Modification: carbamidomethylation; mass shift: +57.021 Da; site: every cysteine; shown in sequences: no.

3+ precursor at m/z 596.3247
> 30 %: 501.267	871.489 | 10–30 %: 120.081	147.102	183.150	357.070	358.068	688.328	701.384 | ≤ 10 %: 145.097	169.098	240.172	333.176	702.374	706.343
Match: TAESFLGPIGLSIPAGEK
Confidence: 90%
Mods: none; Formula: C81H131N19O26; Monoisotopic mass: 1785.9513 Da; Precursor mass error: +0.6 ppm; Matched intensity: 77%; Bonds covered: 5 of 17; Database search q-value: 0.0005; Species: Brucella abortus; Neutral mass: 1785.952 Da; Order taken from the database: T1-G7, P8-I9, G10-L11, S12-I13, P14-A15, G16-K18
Ions assigned: y3 at 333.176; y5 at 501.267; y7 at 701.384; y9 at 871.489; b7 at 706.343; b7-H2O at 688.328; a2 at 145.097; int PA at 169.098; immonium F at 120.081

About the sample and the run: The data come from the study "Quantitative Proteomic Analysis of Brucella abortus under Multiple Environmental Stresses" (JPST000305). The biological source of the sample is Brucella abortus. Conditions of this sample: strain: 104-M; material: cells. The proteins were cleaved with trypsin. Instrument used: Q Exactive.